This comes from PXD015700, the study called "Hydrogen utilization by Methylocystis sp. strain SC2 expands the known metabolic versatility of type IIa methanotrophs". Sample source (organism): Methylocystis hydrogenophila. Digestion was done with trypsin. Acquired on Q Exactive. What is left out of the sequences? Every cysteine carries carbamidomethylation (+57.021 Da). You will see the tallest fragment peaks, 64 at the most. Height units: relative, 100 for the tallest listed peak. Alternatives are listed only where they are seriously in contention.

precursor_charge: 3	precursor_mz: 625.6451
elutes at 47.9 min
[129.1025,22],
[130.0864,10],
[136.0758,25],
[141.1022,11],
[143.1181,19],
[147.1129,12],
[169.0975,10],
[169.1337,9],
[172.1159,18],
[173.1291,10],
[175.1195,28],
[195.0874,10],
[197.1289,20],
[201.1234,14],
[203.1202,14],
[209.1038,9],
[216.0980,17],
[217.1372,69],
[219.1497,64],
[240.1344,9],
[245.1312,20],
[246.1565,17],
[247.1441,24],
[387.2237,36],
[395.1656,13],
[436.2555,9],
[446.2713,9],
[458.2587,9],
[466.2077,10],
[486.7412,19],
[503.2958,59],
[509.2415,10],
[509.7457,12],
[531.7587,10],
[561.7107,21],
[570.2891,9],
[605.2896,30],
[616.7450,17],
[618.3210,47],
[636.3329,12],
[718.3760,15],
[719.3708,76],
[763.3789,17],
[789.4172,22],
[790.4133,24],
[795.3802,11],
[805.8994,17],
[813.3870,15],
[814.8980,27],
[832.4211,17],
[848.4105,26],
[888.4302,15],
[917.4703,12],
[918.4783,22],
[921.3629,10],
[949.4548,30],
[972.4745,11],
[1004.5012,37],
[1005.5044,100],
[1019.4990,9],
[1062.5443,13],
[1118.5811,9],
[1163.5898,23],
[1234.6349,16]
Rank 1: VFAEGHATLTETDGSIAR (prob. 99%)
Chemical formula: C80H127N23O29
Calculated mass: 1873.9170 Da
Error: -1.9 ppm
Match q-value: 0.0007
From protein: LPS-assembly protein LptD (lptD, A0ABX6EG30)
Position in protein: 87-104
Observed mass: 1873.913 Da
Order not shown by the fragments: A3-H6, S15-I16
Marked peaks:
y1	175.12
y2	246.16
y4	446.27
y5	503.30
y6	618.32
y7	719.37
y8	848.41
y9	949.45
y10	1062.54
y11	1163.59
y12	1234.63
y16^2	814.90
y17^2	888.43
b2	247.14
b8	813.39
y16-H2O^2	805.90
b8-H2O	795.38
a2	219.15
int. ATLT	387.22
int. AEGH	395.17